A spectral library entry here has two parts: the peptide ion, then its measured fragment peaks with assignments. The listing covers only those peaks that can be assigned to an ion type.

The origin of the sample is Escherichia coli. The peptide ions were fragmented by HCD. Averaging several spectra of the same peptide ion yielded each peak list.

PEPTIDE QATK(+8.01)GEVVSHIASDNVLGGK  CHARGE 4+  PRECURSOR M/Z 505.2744
101.071	39	a1
102.055	24	imm(E)
110.072	98	imm(H)
129.102	100	y1-H2O
130.086	42	y1-NH3
147.113	46	y1
186.124	16	y2-H2O
204.134	25	y2
261.156	52	y3
286.139	47	internal GEV
338.183	20	internal SHI
374.240	48	y4
555.799	12	y11 2+
789.409	20	y8
791.415	47	y16 2+
860.447	55	y9
973.531	25	y10
1110.592	10	y11
1197.618	26	y12
P(correct): 99%